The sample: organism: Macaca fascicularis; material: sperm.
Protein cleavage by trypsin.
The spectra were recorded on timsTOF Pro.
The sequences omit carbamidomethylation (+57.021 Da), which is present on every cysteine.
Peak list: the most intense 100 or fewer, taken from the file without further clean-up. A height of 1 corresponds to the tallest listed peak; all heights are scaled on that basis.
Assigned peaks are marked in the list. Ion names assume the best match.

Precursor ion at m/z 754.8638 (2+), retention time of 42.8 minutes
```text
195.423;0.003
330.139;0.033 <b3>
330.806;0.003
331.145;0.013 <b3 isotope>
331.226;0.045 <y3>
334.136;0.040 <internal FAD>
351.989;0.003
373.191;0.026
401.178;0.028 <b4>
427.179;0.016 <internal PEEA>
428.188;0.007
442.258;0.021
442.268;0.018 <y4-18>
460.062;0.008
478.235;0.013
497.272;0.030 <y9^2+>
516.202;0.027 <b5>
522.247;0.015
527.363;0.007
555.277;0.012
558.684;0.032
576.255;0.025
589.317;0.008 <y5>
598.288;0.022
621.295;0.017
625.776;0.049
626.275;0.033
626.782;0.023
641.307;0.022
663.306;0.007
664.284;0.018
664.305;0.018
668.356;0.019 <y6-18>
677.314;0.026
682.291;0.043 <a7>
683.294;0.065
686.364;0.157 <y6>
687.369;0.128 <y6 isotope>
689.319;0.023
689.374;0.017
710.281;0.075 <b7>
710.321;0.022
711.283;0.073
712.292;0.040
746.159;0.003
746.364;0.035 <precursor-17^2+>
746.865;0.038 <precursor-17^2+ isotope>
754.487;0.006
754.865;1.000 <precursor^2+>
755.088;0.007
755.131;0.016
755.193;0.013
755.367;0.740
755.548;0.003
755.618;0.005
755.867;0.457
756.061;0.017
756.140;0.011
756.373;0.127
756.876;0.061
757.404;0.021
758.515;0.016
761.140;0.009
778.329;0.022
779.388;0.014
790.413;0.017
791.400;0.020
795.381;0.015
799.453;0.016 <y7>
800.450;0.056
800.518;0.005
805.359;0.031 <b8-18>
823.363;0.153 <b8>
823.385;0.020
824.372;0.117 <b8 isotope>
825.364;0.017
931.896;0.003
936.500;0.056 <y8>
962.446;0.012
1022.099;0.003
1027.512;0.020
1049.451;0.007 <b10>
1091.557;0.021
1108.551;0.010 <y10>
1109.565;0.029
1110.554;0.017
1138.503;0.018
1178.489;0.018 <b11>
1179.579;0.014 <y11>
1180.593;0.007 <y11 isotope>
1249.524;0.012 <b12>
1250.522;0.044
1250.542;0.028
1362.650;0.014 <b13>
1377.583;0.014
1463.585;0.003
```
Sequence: (-17.03)-QAFADGHLPEEALK
Chance of being right: 99%
Other candidates: -
Elemental formula: C68H101N17O22 | Calculated monoisotopic mass: 1507.7307 Da | Precursor error: -11.7 ppm | Matched intensity: 46% | Bond coverage: 11 of 13 | Observed mass: 1507.713 Da | Residues the ladder does not order: Q1-F3